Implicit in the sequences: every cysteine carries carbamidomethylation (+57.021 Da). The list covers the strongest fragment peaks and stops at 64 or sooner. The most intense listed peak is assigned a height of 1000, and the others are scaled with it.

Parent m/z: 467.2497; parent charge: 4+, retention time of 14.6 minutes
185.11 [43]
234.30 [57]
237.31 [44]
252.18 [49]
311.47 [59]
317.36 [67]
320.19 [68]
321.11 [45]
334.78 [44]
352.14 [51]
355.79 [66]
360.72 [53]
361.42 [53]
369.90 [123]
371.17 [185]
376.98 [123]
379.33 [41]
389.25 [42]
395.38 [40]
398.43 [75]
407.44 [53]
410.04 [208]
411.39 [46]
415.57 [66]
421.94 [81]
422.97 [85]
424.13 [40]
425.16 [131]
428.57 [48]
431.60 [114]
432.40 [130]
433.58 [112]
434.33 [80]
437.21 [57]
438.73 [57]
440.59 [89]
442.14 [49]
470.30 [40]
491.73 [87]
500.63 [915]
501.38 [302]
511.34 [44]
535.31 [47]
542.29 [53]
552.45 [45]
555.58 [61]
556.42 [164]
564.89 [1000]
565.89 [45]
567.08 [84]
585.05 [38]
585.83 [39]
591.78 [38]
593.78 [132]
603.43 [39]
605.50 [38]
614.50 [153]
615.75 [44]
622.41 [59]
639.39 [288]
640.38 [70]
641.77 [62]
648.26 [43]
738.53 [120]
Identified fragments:
| m/z | ion |
|---|---|
| 185.11 | y1 +R[Label:13C(6)15N(4)] |
| 500.63 | y9++ |
| 564.89 | y10++ +Q |
| 376.98 | y10+++ |
| 614.50 | y11++ +V |
| 252.18 | b2 +DK[Label:13C(6)15N(2)] |
| 511.34 | b5 +GTT |
| 639.39 | b6 +Q |
| 738.53 | b7 +V |
| 369.90 | b7++ |
| 410.04 | y11+++ or b4 |
| 640.38 | b6 M+1 |
Candidates:
- DK[Label:13C(6)15N(2)]GTTQVQGGTAEHR[Label:13C(6)15N(4)]PR[Label:13C(6)15N(4)] (99%)
Modified residues: a heavy SILAC label on K2, a heavy SILAC label on R15 and a heavy SILAC label on R17 | Calculated monoisotopic mass: 1864.9498 Da | Error: +10.6 ppm | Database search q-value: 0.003 | Observed mass: 1864.970 Da | Stretches of unproven order: D1-K2, G3-T5, G9-P16

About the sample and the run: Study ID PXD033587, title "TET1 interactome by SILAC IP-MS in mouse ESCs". Sampled organism(s): Mus musculus. Recorded for this sample: material: embryonic stem cells; silac mix: empty vector IP (light) vs Tet1 FLAG IP (heavy). Enzymatic digestion was performed using trypsin. Data were collected with CID fragmentation on LTQ Orbitrap Velos. MS2 resolution: low (0.5 m/z tolerance).